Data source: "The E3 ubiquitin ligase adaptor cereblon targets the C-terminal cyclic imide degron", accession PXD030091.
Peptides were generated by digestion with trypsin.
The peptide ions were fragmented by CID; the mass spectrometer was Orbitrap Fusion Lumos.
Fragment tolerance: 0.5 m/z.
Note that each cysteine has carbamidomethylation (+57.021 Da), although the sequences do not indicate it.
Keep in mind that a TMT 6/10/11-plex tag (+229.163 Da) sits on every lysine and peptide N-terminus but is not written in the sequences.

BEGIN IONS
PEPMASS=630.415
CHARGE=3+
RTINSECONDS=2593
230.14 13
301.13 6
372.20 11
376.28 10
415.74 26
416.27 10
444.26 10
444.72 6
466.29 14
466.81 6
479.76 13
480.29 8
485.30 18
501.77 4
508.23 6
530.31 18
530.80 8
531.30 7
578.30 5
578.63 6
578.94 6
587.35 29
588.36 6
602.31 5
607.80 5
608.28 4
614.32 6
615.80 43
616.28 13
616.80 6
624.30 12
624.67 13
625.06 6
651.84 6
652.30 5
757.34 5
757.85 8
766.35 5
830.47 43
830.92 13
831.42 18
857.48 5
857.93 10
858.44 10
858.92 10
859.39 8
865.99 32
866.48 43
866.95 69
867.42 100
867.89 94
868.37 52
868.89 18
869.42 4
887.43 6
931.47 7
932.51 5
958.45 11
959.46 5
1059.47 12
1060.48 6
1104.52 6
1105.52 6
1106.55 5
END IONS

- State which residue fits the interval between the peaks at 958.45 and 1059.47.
  The peaks are 101.02 apart, matching threonine (T) with residue mass 101.05.

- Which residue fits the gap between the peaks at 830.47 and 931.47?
  gap=101.00; residue=threonine (T); residue mass=101.05

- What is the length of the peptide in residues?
  A total of 10 residues.

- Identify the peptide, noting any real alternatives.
  KATGAATPKK (99%)

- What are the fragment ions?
  y1 = 376.28; y3 = 830.47; y3^2+ = 415.74; y4 = 931.47; y4^2+ = 466.29; y5^2+ = 501.77; y8^2+ = 616.28; y9^2+ = 651.84; b1 = 587.35; b5 = 887.43; b5^2+ = 444.26; b6 = 958.45; b6^2+ = 479.76; b7 = 1059.47; b7^2+ = 530.31; b8^2+ = 578.94; b9^2+ = 757.85; precursor-H2O^3+ = 624.67; b1 isotope = 588.36; y4 isotope = 932.51; b6 isotope = 959.46; b7 isotope = 1060.48